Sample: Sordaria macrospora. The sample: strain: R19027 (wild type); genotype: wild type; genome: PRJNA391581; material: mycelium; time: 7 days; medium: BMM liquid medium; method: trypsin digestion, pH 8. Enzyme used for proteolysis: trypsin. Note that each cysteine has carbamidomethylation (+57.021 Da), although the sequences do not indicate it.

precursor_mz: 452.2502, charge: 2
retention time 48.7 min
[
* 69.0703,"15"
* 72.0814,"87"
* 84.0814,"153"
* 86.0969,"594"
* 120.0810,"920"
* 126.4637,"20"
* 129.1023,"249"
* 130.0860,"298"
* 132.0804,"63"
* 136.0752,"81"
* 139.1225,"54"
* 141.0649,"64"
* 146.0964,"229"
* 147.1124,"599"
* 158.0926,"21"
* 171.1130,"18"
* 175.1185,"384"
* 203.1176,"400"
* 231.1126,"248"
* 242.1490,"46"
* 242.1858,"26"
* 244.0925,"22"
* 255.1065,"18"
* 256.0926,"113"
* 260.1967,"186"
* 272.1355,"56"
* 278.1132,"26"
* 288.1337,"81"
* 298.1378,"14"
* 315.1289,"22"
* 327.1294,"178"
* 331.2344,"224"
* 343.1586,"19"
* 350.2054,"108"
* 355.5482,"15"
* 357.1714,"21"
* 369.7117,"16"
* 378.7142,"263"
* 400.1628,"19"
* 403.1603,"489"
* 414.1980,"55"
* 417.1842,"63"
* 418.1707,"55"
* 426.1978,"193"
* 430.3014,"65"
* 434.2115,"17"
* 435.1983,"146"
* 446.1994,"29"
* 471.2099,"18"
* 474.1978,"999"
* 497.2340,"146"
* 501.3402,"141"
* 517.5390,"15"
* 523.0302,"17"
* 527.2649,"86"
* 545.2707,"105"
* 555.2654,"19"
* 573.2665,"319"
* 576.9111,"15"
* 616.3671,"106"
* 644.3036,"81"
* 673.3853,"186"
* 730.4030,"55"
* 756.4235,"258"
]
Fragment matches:
147.1124  y1
260.1967  y2
331.2344  y3
430.3014  y4
501.3402  y5
616.3671  y6
673.3853  y7
730.4030  y8
231.1126  b2
288.1337  b3
403.1603  b4
474.1978  b5
573.2665  b6
644.3036  b7
129.1023  y1-H2O
130.0860  y1-NH3
242.1858  y2-H2O
146.0964  a1
203.1176  a2
446.1994  a5
545.2707  a6
171.1130  internal-AV
242.1490  internal-AVA
244.0925  internal-GDA
343.1586  internal-GDAV
72.0814  immonium V
84.0814  immonium K-NH3
86.0969  immonium L/I
120.0810  immonium F
Candidate: (+26)-FGGDAVAIK (0.90)
Modifications: an acetaldehyde adduct on the N-terminus
Calculated monoisotopic mass: 902.4862 Da
Error: -0.4 ppm
Intensity explained: 72%
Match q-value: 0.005
Measured neutral mass: 902.486 Da